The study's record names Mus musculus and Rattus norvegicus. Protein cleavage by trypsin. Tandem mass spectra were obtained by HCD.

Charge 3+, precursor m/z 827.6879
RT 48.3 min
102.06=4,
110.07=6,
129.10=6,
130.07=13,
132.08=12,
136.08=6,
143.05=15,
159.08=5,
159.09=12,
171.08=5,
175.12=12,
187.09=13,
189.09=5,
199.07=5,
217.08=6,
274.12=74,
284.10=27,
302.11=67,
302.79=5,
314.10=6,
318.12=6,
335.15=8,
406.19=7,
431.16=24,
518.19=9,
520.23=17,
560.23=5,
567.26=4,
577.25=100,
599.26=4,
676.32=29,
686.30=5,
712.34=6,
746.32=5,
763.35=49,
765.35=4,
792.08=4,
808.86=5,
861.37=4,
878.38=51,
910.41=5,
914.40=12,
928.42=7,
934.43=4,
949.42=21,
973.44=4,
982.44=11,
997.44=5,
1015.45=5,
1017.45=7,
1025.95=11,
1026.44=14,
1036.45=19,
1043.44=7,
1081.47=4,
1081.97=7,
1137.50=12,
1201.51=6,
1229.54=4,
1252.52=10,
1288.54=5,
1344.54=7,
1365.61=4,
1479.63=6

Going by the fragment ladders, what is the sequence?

The neutral mass of the precursor (m/z 827.6879, 3+) is 2480.042 Da.

The y ions, taken from the C-terminus, build up from water plus a proton (19.018):
y1 175.12: +156.10 = R
y2 335.15: +160.03 = C(+57.02)
y3 406.19: +71.04 = A
y4 520.23: +114.04 = N
y5 577.25: +57.02 = G
y6 676.32: +99.07 = V
y7 763.35: +87.03 = S
y8 878.38: +115.03 = D
y9 949.42: +71.04 = A
y10 1036.45: +87.03 = S
y11 1137.50: +101.05 = T
y12 1252.52: +115.02 = D
y13 1365.61: +113.09 = L/I
End of the y ladder to MH+: 1115.44 = residues not identified by this step

Reading from the N-terminal end, the b series starts at a proton (1.007):
b2 302.11: +301.10 = possibly D + W (order not shown)
b3 431.16: +129.05 = E
b4 518.19: +87.03 = S
b? 1229.54: +711.35 = residues not identified by this step

Joining the ladders at b 518.19 and y 1365.61: 598.26 = residues not identified by this step

That gives [301.10]ES[598.26]LDTSADSVGNAC[+57.0215]R; these steps do not settle the rest. Leu and Ile weigh the same, so both are written L.

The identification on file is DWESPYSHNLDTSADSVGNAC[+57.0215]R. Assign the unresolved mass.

- DW: calculated 301.106, observed 301.10
- PYSHN: calculated 598.250, observed 598.26
The whole peptide comes to 2480.030 Da, against 2480.042 measured.

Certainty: very strong
Fragment assignments: 175.12 y1; 335.15 y2; 406.19 y3; 520.23 y4; 577.25 y5; 676.32 y6; 763.35 y7; 878.38 y8; 949.42 y9; 1036.45 y10; 1137.50 y11; 1252.52 y12; 1365.61 y13; 808.86 y15 2+; 982.44 y18 2+; 1025.95 y19 2+; 302.11 b2; 431.16 b3; 518.19 b4; 1229.54 b10; 1344.54 b11; 318.12 y2-NH3; 560.23 y5-NH3; 746.32 y7-NH3; 973.44 y18-H2O 2+; 1017.45 y19-NH3 2+; 1081.47 y20-H2O 2+; 284.10 b2-H2O; 274.12 a2; 159.08 int SA; 171.08 int TS-H2O; 189.09 int TS; 199.07 int ES-H2O; 217.08 int ES; 599.26 int PYSHN; 102.06 immonium E; 110.07 immonium H; 136.08 immonium Y; 159.09 immonium W; 1081.97 y20-H2O 2+ M+1